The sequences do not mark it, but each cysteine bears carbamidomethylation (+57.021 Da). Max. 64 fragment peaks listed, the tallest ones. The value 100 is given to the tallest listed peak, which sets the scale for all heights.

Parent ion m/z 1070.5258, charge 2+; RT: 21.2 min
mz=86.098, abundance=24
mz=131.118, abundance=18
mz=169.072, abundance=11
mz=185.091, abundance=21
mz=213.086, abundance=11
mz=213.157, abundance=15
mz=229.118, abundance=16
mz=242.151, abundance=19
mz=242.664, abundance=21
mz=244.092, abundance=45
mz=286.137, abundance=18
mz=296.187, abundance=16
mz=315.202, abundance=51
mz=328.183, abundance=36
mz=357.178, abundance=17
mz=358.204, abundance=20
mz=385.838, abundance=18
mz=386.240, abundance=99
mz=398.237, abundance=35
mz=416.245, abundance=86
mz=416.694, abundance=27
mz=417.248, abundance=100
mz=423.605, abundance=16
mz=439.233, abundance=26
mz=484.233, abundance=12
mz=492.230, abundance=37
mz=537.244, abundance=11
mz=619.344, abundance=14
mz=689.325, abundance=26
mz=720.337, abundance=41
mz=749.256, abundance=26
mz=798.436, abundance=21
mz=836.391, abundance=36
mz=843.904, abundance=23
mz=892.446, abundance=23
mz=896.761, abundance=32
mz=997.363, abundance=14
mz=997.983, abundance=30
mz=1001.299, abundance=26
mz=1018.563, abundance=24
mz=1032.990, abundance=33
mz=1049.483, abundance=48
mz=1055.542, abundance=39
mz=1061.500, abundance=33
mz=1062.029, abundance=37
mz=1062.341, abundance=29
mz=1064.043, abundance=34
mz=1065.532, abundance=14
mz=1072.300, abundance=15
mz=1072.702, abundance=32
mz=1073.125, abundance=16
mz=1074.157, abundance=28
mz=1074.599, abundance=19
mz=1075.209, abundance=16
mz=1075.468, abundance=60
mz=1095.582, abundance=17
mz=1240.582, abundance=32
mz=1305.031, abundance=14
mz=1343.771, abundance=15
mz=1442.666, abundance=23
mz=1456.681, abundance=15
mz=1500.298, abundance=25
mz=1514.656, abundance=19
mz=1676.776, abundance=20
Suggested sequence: LQDLVETTYEQLPSDAPAK with a sodium ion in place of a proton (+21.982 Da); the site is not settled (0.40)
Neutral mass: 2139.037 Da
Labelled peaks:
mz=86.098, abundance=24, label=Imm-L/I
mz=131.118, abundance=18, label=?
mz=169.072, abundance=11, label=?
mz=185.091, abundance=21, label=?
mz=213.086, abundance=11, label=?
mz=213.157, abundance=15, label=?
mz=229.118, abundance=16, label=?
mz=242.151, abundance=19, label=b2
mz=242.664, abundance=21, label=?
mz=244.092, abundance=45, label=?
mz=286.137, abundance=18, label=?
mz=296.187, abundance=16, label=?
mz=315.202, abundance=51, label=y3
mz=328.183, abundance=36, label=?
mz=357.178, abundance=17, label=b3
mz=358.204, abundance=20, label=?
mz=385.838, abundance=18, label=?
mz=386.240, abundance=99, label=y4
mz=398.237, abundance=35, label=?
mz=416.245, abundance=86, label=?
mz=416.694, abundance=27, label=?
mz=417.248, abundance=100, label=?
mz=423.605, abundance=16, label=?
mz=439.233, abundance=26, label=?
mz=484.233, abundance=12, label=y5-NH3
mz=492.230, abundance=37, label=?
mz=537.244, abundance=11, label=?
mz=619.344, abundance=14, label=?
mz=689.325, abundance=26, label=?
mz=720.337, abundance=41, label=?
mz=749.256, abundance=26, label=?
mz=798.436, abundance=21, label=y8
mz=836.391, abundance=36, label=?
mz=843.904, abundance=23, label=?
mz=892.446, abundance=23, label=y16^2+
mz=896.761, abundance=32, label=?
mz=997.363, abundance=14, label=?
mz=997.983, abundance=30, label=?
mz=1001.299, abundance=26, label=?
mz=1018.563, abundance=24, label=?
mz=1032.990, abundance=33, label=?
mz=1049.483, abundance=48, label=?
mz=1055.542, abundance=39, label=?
mz=1061.500, abundance=33, label=precursor-H2O^2+
mz=1062.029, abundance=37, label=precursor-NH3^2+
mz=1062.341, abundance=29, label=?
mz=1064.043, abundance=34, label=?
mz=1065.532, abundance=14, label=?
mz=1072.300, abundance=15, label=?
mz=1072.702, abundance=32, label=?
mz=1073.125, abundance=16, label=?
mz=1074.157, abundance=28, label=?
mz=1074.599, abundance=19, label=?
mz=1075.209, abundance=16, label=?
mz=1075.468, abundance=60, label=?
mz=1095.582, abundance=17, label=?
mz=1240.582, abundance=32, label=y11
mz=1305.031, abundance=14, label=?
mz=1343.771, abundance=15, label=?
mz=1442.666, abundance=23, label=y13
mz=1456.681, abundance=15, label=?
mz=1500.298, abundance=25, label=?
mz=1514.656, abundance=19, label=?
mz=1676.776, abundance=20, label=?

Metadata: The digesting enzyme was trypsin. Fragmentation method: CID.